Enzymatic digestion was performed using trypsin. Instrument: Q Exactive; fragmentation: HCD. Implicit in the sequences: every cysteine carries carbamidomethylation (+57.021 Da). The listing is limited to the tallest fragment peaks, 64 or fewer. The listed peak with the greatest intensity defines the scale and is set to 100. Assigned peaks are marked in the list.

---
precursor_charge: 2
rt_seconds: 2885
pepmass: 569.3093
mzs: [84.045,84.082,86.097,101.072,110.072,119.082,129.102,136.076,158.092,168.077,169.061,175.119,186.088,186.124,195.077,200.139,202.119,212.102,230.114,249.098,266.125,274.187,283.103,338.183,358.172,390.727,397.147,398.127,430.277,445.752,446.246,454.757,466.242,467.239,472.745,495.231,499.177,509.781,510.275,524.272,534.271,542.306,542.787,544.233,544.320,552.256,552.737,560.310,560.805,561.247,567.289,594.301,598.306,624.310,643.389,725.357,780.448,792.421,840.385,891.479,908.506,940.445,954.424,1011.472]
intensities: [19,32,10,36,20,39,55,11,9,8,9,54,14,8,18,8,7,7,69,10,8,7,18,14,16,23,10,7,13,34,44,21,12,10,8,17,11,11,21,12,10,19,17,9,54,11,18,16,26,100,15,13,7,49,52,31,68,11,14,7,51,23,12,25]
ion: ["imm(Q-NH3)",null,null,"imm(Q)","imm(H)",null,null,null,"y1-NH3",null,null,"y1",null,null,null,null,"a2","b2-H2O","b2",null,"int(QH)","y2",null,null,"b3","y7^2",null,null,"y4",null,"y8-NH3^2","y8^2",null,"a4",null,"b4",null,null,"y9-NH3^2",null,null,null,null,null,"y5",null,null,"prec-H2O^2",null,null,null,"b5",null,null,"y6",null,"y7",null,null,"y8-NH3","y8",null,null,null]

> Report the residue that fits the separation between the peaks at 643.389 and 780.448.
The observed gap, 137.059, agrees with the residue mass of histidine (H), 137.059.

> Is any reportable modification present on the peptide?
No, none.

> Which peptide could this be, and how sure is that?
TQQHVNGVVR (99%)
Probable second peptide in the scan: QGNDTGTQYR, charge 2, m/z 570.26; its peaks: 186.09 b2; 338.18 y2; 466.24 y3; 567.29 y4; 624.31 y5; 725.36 y6; 840.39 y7; 954.42 y8